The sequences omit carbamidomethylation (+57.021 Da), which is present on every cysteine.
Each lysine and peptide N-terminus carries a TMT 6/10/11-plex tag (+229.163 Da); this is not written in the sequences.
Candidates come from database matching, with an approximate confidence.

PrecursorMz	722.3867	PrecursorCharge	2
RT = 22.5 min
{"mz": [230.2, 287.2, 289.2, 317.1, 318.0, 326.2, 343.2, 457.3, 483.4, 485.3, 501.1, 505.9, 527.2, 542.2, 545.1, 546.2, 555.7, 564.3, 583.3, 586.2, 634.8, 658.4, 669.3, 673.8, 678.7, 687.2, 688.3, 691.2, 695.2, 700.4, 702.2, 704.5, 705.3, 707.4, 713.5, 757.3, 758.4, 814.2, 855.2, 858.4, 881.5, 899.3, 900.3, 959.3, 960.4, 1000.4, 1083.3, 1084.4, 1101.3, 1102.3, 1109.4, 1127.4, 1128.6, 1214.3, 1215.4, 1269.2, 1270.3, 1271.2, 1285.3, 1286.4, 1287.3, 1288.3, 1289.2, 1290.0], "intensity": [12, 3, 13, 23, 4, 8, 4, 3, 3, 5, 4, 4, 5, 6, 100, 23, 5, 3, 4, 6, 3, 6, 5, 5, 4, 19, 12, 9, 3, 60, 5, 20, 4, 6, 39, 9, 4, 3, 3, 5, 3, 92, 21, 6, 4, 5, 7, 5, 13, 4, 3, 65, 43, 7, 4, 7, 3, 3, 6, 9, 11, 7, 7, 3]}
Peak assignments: y3 +PAR = 343.2, y5 +TT = 545.1, y7 +PD = 757.3, y8 +T = 858.4, y9 +T = 959.3, y11 +PA = 1127.4, y11 2+ = 564.3, b1 +S = 317.1, b3 +PA = 485.3, b4 +T = 586.2, b5 +T = 687.2, b7 +PD = 899.3, b8 +T = 1000.4, b9 +T = 1101.3, y5-H2O = 527.2, y11-H2O = 1109.4, b5-H2O = 669.3, b9-H2O = 1083.3, a1 = 289.2, precursor-H2O 2+ = 713.5, y5 M+1 = 546.2, y7 M+1 = 758.4, b7 M+1 = 900.3, y9 M+1 = 960.4, b9-H2O M+1 = 1084.4, b9 M+1 = 1102.3, y11 M+1 = 1128.6
Ranked matches:
  SPATTPDTTPAR, 99%
Mods: only the fixed ones | Mass error: +1.4 ppm | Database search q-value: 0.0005 | Precursor neutral mass: 1442.759 Da | Residues the ladder does not order: P2-A3, P6-D7, P10-R12

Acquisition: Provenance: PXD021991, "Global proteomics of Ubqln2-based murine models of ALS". Species listed for the study: Homo sapiens and Mus musculus. Experimental condition: material: hippocampus; tmt channels: Ubqln2 knockout and wild type littermates mixed; method: TMT10-plex SPS-MS3, Orbitrap Fusion; fraction: 8. Proteolytic enzyme: trypsin. Fragmented by CID. Fragment m/z values are accurate only to about 0.5.